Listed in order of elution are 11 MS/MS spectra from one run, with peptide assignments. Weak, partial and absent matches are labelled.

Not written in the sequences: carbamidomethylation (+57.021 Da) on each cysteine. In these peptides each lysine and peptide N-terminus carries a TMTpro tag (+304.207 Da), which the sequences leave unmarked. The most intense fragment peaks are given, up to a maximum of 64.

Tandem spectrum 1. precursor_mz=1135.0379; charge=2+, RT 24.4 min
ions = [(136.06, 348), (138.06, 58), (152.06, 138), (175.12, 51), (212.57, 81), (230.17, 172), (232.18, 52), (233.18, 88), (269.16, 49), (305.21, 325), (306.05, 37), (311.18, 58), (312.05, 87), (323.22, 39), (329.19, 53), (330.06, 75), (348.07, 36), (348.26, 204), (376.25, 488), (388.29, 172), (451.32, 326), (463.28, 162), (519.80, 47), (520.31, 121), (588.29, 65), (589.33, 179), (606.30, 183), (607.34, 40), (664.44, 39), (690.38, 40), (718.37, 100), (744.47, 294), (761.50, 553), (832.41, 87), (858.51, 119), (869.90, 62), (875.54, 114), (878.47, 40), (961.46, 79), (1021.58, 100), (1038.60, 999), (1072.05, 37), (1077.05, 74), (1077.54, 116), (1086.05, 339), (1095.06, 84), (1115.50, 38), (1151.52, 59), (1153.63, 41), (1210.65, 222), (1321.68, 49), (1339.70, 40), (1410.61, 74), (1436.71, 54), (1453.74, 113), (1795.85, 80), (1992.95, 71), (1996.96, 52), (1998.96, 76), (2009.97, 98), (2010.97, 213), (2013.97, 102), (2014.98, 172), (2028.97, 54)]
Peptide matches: {"ASGS[+79.9663]ENEGDYNPGRK": "confident"}
Precursor error: -2.5 ppm
From protein: DNA topoisomerase 2-beta (Top2b, Q64511)
Residues whose order the peaks leave open: S4-E5, G13-R14
Labelled peaks: 305.21 (whole tag) | 311.18 (internal PGR) | 348.26 (a1) | 376.25 (b1) | 451.32 (y1) | 463.28 (b2) | 520.31 (b3) | 589.33 (b4-H3PO4) | 664.44 (y3) | 718.37 (b5-H3PO4) | 744.47 (y4-NH3) | 761.50 (y4) | 832.41 (b6-H3PO4) | 858.51 (y5-NH3) | 875.54 (y5) | 961.46 (b7-H3PO4) | 1021.58 (y6-NH3) | 1038.60 (y6) | 1086.05 (precursor-H3PO4++) | 1153.63 (y7) | 1210.65 (y8) | 1321.68 (y9-H2O) | 1339.70 (y9) | 1410.61 (b11-H3PO4) | 1436.71 (y10-NH3) | 1453.74 (y10) | 1795.85 (y14-H3PO4)

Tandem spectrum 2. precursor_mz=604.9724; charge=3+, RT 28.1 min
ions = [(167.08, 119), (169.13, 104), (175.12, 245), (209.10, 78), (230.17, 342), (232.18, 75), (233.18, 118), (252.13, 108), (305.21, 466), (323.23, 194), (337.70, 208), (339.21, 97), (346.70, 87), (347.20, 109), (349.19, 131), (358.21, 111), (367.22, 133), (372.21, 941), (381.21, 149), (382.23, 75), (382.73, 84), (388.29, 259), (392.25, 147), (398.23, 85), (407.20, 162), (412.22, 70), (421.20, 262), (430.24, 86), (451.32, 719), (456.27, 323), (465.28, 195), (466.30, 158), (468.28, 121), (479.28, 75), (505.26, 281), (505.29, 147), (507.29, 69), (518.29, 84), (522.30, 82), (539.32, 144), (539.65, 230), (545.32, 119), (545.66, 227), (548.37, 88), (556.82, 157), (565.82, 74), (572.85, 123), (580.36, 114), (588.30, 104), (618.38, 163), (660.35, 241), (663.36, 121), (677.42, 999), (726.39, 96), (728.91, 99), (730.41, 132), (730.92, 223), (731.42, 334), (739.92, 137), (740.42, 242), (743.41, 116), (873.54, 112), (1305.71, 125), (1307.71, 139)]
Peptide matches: {"SGS[+79.9663]RS[+79.9663]PVPEK isolated at M+1": "fairly confident"}
From protein: Serine/arginine-rich splicing factor 5 (Srsf5, O35326)
Residues whose order the peaks leave open: G2-S5, P6-V7
Labelled peaks: 305.21 (whole tag) | 337.70 (b4-H3PO4++) | 339.21 (y3++) | 392.25 (b1) | 421.20 (b5-H3PO4++) | 451.32 (y1) | 518.29 (b3-H3PO4) | 580.36 (y2) | 677.42 (y3) | 873.54 (y5)

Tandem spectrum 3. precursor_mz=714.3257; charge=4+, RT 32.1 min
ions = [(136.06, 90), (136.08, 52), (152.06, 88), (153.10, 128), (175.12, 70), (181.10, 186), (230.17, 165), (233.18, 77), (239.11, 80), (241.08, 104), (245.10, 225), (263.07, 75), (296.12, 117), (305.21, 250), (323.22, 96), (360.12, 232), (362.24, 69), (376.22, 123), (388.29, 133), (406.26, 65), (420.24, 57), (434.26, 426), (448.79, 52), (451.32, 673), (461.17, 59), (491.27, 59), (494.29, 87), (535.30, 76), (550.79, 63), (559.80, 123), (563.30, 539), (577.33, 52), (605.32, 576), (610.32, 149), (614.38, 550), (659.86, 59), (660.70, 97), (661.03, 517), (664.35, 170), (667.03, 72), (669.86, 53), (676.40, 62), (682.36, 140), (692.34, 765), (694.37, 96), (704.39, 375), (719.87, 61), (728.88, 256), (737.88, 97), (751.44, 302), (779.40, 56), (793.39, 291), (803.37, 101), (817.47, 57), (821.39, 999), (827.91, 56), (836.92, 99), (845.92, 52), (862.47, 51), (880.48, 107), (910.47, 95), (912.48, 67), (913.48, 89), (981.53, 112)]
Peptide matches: {"EEEEPM[+15.9949]DTSS[+79.9663]VTHTEHYK isolated at M+1": "leaning", "EEEEPM[+15.9949]DTS[+79.9663]SVTHTEHYK isolated at M+1": "doubtful"}
From protein: Heterogeneous nuclear ribonucleoprotein Q (Hnrnpr, Q8VHM5)
Labelled peaks (best match): 136.08 (imm(Y)) | 239.11 (internal TH) | 245.10 (internal PM[+15.9949]) | 263.07 (internal M[+15.9949]D) | 305.21 (whole tag) | 360.12 (internal PM[+15.9949]D) | 376.22 (y3++) | 406.26 (a1) | 434.26 (b1) | 451.32 (y1) | 461.17 (internal PM[+15.9949]DT) | 491.27 (y5++) | 535.30 (a2) | 550.79 (y6-H2O++) | 559.80 (y6++) | 563.30 (b2) | 610.32 (y7++) | 614.38 (y2) | 659.86 (y8++) | 664.35 (a3) | 692.34 (b3) | 694.37 (y9-H3PO4++) | 737.88 (y10-H3PO4++) | 751.44 (y3) | 793.39 (a4) | 803.37 (b4-H2O) | 821.39 (b4) | 845.92 (y12-H3PO4++) | 862.47 (y4-H2O) | 880.48 (y4) | 981.53 (y5)

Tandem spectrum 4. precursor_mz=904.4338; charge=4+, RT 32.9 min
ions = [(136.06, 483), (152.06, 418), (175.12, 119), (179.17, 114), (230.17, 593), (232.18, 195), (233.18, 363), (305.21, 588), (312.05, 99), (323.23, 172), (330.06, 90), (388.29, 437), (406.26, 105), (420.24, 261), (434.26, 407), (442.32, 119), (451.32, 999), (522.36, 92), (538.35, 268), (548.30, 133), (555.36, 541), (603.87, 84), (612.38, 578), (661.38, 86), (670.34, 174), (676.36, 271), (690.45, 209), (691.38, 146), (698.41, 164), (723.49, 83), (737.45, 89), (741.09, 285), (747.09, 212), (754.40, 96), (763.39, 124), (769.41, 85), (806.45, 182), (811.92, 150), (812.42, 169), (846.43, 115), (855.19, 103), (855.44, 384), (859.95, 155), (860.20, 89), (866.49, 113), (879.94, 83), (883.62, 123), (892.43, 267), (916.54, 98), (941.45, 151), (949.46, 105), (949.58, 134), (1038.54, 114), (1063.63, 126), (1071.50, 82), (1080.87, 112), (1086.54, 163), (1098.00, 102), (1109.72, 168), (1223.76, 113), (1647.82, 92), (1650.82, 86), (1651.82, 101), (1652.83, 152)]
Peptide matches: {"ENQSEGKGS[+79.9663]DSDS[+79.9663]EGDNPEKK isolated at M+1": "tentative", "ENQSEGKGS[+79.9663]DS[+79.9663]DSEGDNPEKK isolated at M+1": "tentative"}
From protein: Vacuolar protein sorting-associated protein 4A (Vps4a, Q8VEJ9)
Labelled peaks (best match): 305.21 (whole tag) | 406.26 (a1) | 434.26 (b1) | 442.32 (y2++) | 451.32 (y1) | 548.30 (b2) | 555.36 (y4++) | 603.87 (y5-NH3++) | 612.38 (y5++) | 661.38 (y6-NH3++) | 676.36 (b3) | 691.38 (b7++) | 698.41 (y7++) | 754.40 (b9-H3PO4++) | 763.39 (b4) | 811.92 (b10-H3PO4++) | 812.42 (b10-H3PO4++ iso1) | 846.43 (y9++) | 883.62 (y2) | 892.43 (b5) | 949.46 (b6) | 1109.72 (y4) | 1223.76 (y5)

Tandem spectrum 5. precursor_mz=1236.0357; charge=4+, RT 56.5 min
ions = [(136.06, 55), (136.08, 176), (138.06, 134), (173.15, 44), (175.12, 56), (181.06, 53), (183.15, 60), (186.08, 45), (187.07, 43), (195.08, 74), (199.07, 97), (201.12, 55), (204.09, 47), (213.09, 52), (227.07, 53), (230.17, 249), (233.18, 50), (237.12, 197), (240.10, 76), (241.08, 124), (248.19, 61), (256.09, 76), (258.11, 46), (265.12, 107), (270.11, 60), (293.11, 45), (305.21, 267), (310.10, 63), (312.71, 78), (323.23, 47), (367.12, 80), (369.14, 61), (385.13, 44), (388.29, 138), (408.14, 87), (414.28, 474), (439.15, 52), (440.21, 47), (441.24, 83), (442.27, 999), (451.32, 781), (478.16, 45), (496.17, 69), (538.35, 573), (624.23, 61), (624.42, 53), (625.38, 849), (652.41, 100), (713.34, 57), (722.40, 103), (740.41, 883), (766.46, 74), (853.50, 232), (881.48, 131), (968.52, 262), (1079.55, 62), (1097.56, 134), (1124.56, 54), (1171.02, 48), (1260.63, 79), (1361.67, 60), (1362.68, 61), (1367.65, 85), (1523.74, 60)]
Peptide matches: {"HPINDENQDGVM[+15.9949]HSDGTGNLEEEQES[+79.9663]EGETYEDIDSSK isolated at M+2": "doubtful", "HPINDENQDGVM[+15.9949]HS[+79.9663]DGTGNLEEEQESEGETYEDIDSSK isolated at M+2": "doubtful", "HPINDENQDGVM[+15.9949]HSDGT[+79.9663]GNLEEEQESEGETYEDIDSSK isolated at M+2": "doubtful", "HPINDENQDGVM[+15.9949]HS[+79.9663]DGTGN[+0.9840]LEEEQESEGETYEDIDSSK isolated at M+1": "doubtful"}
From protein: FYN-binding protein 1 (Fyb1, O35601)
Labelled peaks (best match): 136.08 (imm(Y)) | 187.07 (internal EG) | 237.12 (internal TY-CO) | 240.10 (internal EQ-H2O) | 258.11 (internal EQ) | 265.12 (internal TY) | 293.11 (internal YE) | 305.21 (whole tag) | 408.14 (internal YED) | 414.28 (a1) | 440.21 (internal PIND) | 441.24 (b5++) | 442.27 (b1) | 451.32 (y1) | 538.35 (y2) | 624.42 (a3) | 625.38 (y3) | 652.41 (b3) | 722.40 (y4-H2O) | 740.41 (y4) | 766.46 (b4) | 853.50 (y5) | 881.48 (b5) | 968.52 (y6) | 1079.55 (y7-H2O) | 1097.56 (y7) | 1124.56 (b7) | 1260.63 (y8) | 1361.67 (y9) | 1362.68 (y9 iso1) | 1367.65 (b9) | 1523.74 (b11)

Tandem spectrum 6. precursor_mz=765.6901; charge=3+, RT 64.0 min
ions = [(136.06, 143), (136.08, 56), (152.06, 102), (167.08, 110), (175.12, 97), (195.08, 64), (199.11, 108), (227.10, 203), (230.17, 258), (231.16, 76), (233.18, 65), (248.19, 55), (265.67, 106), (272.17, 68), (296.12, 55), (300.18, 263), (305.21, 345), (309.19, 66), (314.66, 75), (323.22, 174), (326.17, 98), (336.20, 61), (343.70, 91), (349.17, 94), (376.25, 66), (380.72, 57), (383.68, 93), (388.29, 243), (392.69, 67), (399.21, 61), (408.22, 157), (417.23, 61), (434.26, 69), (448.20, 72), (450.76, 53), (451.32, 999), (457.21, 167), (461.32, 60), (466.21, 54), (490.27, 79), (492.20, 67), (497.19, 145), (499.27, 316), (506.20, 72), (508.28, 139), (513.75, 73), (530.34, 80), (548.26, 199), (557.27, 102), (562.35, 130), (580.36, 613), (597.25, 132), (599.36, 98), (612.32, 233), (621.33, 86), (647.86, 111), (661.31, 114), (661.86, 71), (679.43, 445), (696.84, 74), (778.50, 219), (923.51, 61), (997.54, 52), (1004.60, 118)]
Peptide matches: {"RS[+79.9663]SS[+79.9663]ELS[+79.9663]PEVVEK": "tentative", "RS[+79.9663]S[+79.9663]SELS[+79.9663]PEVVEK": "tentative"}
From protein: Serine/arginine repetitive matrix protein 2 (Srrm2, Q8BTI8)
Labelled peaks (best match): 199.11 (internal PE-CO) | 227.10 (internal PE) | 231.16 (b1++) | 265.67 (b2-H3PO4++) | 305.21 (whole tag) | 309.19 (b3-H3PO4++) | 314.66 (b2++) | 326.17 (internal PEV) | 349.17 (b3-H2O++) | 392.69 (b4-H3PO4++) | 451.32 (y1) | 457.21 (b5-H3PO4++) | 461.32 (b1) | 497.19 (b5-H2O++) | 506.20 (b5++) | 513.75 (b6-H3PO4++) | 530.34 (b2-H3PO4) | 562.35 (y2-H2O) | 580.36 (y2) | 597.25 (b7-H3PO4++) | 679.43 (y3) | 778.50 (y4) | 1004.60 (y6)

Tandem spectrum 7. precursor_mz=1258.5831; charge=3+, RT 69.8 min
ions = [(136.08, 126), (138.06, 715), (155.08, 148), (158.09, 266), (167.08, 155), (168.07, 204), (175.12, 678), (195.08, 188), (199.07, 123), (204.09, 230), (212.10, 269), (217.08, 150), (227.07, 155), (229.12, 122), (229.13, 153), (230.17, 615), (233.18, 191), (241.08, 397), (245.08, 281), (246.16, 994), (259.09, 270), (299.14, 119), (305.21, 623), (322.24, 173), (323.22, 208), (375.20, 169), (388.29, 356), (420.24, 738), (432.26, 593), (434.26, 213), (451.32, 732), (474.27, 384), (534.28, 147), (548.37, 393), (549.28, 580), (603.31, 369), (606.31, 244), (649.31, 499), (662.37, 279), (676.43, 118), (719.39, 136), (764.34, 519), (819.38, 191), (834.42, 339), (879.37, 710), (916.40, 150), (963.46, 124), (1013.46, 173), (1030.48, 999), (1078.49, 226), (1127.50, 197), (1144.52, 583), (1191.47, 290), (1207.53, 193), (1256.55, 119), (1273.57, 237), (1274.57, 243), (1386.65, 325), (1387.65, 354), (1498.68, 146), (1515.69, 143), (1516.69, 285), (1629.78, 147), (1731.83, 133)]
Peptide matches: {"DNDDDQS[+79.9663]DKGTYTIELENPNSEEVEAR isolated at M+2": "leaning", "DNDDDQSDKGT[+79.9663]YTIELENPNSEEVEAR isolated at M+2": "doubtful", "DNDDDQSDKGTYT[+79.9663]IELENPNSEEVEAR isolated at M+2": "doubtful"}
From protein: Centrosomal protein of 170 kDa (Cep170, Q6A065)
Labelled peaks (best match): 136.08 (imm(Y)) | 158.09 (y1-NH3) | 175.12 (y1) | 199.07 (internal SE-H2O) | 212.10 (internal NP) | 217.08 (internal SE) | 229.12 (internal EV) | 229.13 (y2-NH3) | 241.08 (internal EE-H2O) | 246.16 (y2) | 259.09 (internal EE) | 299.14 (internal PNS) | 305.21 (whole tag) | 375.20 (y3) | 420.24 (b1) | 474.27 (y4) | 534.28 (b2) | 603.31 (y5) | 649.31 (b3) | 764.34 (b4) | 819.38 (y7) | 879.37 (b5) | 916.40 (y8-NH3) | 1013.46 (y9-NH3) | 1030.48 (y9) | 1127.50 (y10-NH3) | 1144.52 (y10) | 1191.47 (b8-H3PO4) | 1273.57 (y11) | 1274.57 (y11 iso1) | 1386.65 (y12) | 1387.65 (y12 iso1) | 1515.69 (y13) | 1516.69 (y13 iso1)

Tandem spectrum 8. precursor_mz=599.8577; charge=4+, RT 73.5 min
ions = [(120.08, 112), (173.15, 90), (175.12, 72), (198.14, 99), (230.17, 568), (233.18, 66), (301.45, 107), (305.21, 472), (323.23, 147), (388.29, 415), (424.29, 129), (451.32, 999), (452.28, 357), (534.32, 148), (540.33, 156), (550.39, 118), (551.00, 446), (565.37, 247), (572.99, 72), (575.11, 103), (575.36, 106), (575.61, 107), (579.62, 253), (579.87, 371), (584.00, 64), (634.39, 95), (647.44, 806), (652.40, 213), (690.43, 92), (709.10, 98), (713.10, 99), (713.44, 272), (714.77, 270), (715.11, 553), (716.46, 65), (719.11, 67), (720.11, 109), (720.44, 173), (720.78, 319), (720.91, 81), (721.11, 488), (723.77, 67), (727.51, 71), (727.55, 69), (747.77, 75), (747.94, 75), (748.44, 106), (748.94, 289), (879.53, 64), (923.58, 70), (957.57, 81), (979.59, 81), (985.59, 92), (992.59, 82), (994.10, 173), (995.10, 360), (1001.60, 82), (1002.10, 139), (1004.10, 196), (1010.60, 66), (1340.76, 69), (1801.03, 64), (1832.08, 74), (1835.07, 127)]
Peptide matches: {"FLSLNNKRS[+79.9663]PVK isolated at M+1": "confident"}
From protein: U3 small nucleolar RNA-associated protein NOL7 (Nol7, Q9D7Z3)
Residues whose order the peaks leave open: L4-N5, N6-K7, R8-S9
Labelled peaks: 120.08 (imm(F)) | 305.21 (whole tag) | 424.29 (a1) | 451.32 (y1) | 452.28 (b1) | 550.39 (y2) | 565.37 (b2) | 575.11 (precursor-H3PO4++++) | 575.36 (precursor-H3PO4++++ iso1) | 575.61 (precursor-H3PO4++++ iso2) | 634.39 (b3-H2O) | 647.44 (y3) | 652.40 (b3) | 713.44 (b7++) | 716.46 (y4-H3PO4) | 879.53 (b5) | 923.58 (y11-H3PO4++)

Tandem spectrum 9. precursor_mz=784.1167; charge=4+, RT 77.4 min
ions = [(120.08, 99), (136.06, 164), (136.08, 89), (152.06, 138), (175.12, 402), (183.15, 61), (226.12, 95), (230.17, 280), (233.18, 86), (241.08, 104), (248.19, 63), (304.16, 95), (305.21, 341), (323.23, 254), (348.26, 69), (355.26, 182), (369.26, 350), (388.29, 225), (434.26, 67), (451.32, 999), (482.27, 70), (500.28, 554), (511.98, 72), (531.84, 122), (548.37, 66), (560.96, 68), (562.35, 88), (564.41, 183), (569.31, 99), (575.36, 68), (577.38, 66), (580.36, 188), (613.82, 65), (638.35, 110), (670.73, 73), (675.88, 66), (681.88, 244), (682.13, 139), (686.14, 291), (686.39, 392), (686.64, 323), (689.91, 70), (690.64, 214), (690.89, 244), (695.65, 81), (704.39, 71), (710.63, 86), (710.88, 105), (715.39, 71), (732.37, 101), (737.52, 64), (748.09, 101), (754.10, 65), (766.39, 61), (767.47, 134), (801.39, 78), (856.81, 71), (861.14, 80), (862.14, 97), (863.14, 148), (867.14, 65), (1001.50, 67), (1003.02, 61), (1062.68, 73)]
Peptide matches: {"KPIDSLRDS[+79.9663]RS[+79.9663]LS[+79.9663]YS[+79.9663]PVER": "leaning"}
Labelled peaks: 136.08 (imm(Y)) | 175.12 (y1) | 304.16 (y2) | 305.21 (whole tag) | 369.26 (b1++) | 482.27 (y4-H2O) | 500.28 (y4) | 511.98 (b8+++) | 531.84 (b4++) | 569.31 (y5-H3PO4) | 575.36 (b5++) | 732.37 (y6-H3PO4) | 737.52 (b1) | 767.47 (b8++) | 1062.68 (b4)

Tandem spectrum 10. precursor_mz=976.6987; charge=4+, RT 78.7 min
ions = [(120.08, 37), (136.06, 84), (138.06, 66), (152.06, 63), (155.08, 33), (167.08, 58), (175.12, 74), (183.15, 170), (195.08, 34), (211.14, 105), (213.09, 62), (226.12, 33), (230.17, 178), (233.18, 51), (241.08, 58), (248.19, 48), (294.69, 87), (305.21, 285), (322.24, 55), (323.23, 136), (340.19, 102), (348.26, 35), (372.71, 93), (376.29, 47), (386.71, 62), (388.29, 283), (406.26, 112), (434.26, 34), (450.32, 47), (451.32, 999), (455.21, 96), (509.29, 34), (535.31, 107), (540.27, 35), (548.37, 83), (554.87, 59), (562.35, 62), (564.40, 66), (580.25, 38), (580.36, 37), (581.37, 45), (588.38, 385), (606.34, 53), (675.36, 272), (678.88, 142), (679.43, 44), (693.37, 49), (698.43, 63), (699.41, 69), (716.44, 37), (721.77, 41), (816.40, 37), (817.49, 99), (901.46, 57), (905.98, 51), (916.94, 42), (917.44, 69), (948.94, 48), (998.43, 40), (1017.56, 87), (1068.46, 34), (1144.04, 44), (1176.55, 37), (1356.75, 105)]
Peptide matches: {"TEAS[+79.9663]PESMLS[+79.9663]PSHGSNLIEDPLEAETQHK isolated at M+1": "tentative", "TEAS[+79.9663]PES[+79.9663]MLSPSHGSNLIEDPLEAETQHK isolated at M+1": "doubtful", "TEAS[+79.9663]PESMLSPS[+79.9663]HGSNLIEDPLEAETQHK isolated at M+1": "doubtful", "TEAS[+79.9663]PESMLSPSHGS[+79.9663]NLIEDPLEAETQHK isolated at M+1": "doubtful"}
Labelled peaks (best match): 183.15 (internal PL-CO) | 211.14 (internal PL) | 213.09 (internal DP) | 294.69 (y2++) | 305.21 (whole tag) | 340.19 (internal PLE) | 406.26 (b1) | 451.32 (y1) | 455.21 (internal IEDP) | 509.29 (y6++) | 535.31 (b2) | 540.27 (internal PLEAE) | 580.25 (internal PSHGSN) | 588.38 (y2) | 606.34 (b3) | 675.36 (b4-H3PO4) | 678.88 (y9++) | 698.43 (y3-H2O) | 699.41 (y3-NH3) | 716.44 (y3) | 817.49 (y4) | 901.46 (b6-H3PO4) | 1017.56 (y6) | 1068.46 (b7-H2O) | 1356.75 (y9)

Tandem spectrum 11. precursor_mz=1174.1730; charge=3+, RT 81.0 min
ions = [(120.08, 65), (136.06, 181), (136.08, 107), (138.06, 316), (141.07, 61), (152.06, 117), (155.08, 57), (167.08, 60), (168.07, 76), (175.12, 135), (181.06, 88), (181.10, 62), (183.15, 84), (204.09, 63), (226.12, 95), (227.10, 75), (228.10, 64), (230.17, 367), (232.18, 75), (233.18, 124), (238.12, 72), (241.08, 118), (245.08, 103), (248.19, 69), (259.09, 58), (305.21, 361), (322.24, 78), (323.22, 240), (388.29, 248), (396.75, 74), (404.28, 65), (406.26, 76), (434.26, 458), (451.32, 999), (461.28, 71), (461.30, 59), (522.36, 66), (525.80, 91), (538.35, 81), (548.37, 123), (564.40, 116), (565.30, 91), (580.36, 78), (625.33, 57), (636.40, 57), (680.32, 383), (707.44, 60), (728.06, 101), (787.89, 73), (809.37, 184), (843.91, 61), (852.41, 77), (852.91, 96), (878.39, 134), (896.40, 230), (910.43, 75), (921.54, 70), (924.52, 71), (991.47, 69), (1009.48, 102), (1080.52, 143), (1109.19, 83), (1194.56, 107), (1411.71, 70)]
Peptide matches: {"EMDESLANLS[+79.9663]EDEYYS[+79.9663]EEERNAK isolated at M+1": "fairly confident"}
From protein: Lysine-specific histone demethylase 1A (Kdm1a, Q6ZQ88)
Residues whose order the peaks leave open: L9-E17
Labelled peaks: 136.08 (imm(Y)) | 241.08 (internal EE-H2O) | 245.08 (internal DE) | 259.09 (internal EE) | 305.21 (whole tag) | 396.75 (y4++) | 406.26 (a1) | 434.26 (b1) | 451.32 (y1) | 461.28 (y5++) | 522.36 (y2) | 525.80 (y6++) | 565.30 (b2) | 636.40 (y3) | 680.32 (b3) | 787.89 (y10-H3PO4++) | 809.37 (b4) | 852.41 (y11-H3PO4++) | 852.91 (y11-H3PO4++ iso1) | 878.39 (b5-H2O) | 896.40 (b5) | 921.54 (y5) | 991.47 (b6-H2O) | 1009.48 (b6) | 1080.52 (b7) | 1194.56 (b8) | 1411.71 (y9-H3PO4)

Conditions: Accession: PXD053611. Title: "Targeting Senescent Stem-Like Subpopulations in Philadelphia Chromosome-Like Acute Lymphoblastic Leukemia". This sample is of Mus musculus origin. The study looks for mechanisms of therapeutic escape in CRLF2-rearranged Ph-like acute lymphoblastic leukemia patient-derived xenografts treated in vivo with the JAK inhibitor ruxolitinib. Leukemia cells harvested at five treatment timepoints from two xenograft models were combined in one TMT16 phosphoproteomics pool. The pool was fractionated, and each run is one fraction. The sample: run type: fraction series; material: leukemia cells from xenograft; health: CRLF2-rearranged Ph-like B-cell acute lymphoblastic leukemia; treatment: ruxolitinib in vivo; extract: TiO2 phosphopeptide enrichment; mixed channels: ruxolitinib 0, 3, 7, 28, 56 days in two xenograft models; fraction: 6. Digestion enzyme: trypsin. Instrument: Q Exactive HF (fragmentation by HCD).